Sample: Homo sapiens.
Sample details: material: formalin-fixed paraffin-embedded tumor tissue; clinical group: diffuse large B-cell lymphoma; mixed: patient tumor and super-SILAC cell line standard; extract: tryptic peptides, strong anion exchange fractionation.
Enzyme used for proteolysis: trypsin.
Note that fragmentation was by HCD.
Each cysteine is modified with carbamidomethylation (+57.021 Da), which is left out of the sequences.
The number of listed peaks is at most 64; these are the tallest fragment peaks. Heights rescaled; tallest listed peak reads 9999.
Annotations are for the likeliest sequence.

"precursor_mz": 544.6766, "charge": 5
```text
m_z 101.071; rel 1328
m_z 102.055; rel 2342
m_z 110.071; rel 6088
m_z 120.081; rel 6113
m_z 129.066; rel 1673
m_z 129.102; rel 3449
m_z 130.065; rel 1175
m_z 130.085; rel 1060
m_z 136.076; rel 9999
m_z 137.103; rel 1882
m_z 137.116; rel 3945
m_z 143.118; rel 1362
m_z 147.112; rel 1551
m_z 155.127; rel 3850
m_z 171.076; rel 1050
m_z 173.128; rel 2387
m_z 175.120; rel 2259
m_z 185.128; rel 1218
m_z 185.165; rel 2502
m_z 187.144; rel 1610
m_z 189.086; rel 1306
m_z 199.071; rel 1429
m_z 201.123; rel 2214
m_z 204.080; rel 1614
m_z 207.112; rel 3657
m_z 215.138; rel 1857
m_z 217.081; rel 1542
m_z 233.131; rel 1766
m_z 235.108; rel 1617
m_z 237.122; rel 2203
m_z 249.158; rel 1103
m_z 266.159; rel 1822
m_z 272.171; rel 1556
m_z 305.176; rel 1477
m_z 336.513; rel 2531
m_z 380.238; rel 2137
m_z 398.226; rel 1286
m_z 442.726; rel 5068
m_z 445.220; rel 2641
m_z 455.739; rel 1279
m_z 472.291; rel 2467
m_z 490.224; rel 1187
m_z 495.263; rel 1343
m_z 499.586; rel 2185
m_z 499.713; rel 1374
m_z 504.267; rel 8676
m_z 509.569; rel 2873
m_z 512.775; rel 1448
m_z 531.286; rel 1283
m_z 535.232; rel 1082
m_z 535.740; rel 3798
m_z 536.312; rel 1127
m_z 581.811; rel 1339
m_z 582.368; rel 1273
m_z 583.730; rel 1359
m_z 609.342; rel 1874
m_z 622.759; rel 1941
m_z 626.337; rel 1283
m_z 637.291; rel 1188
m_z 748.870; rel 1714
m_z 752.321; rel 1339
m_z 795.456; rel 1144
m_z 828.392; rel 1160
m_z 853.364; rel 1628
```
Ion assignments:
| m/z | ion |
|---|---|
| 175.120 | y1 +R |
| 272.171 | y2 +P |
| 472.291 | y4 +SI |
| 609.342 | y5 +H |
| 305.176 | y5 2+ |
| 795.456 | y7 +SV |
| 398.226 | y7 2+ |
| 455.739 | y8 2+ +N[Deamidated] |
| 504.267 | y9 2+ +P |
| 336.513 | y9 3+ |
| 748.870 | b13 2+ |
| 499.586 | b13 3+ |
| 495.263 | y9-H2O 2+ |
| 101.071 | immonium Q |
| 102.055 | immonium E |
| 110.071 | immonium H |
Ranked matches:
- KPQVLPHSHVEEDTDPN[Deamidated]SVHSIPR [high, 90%]
Modified residues: deamidation on N17
Chemical formula: C117H183N35O40
Theoretical neutral mass: 2718.3362 Da
Source protein: Fibulin-2 (FBLN2, P98095)
Location: 408-431
Protein's organism: Homo sapiens
Observed mass: 2718.347 Da
Order taken from the database: K1-D13, T14-D15, S18-V19, S21-I22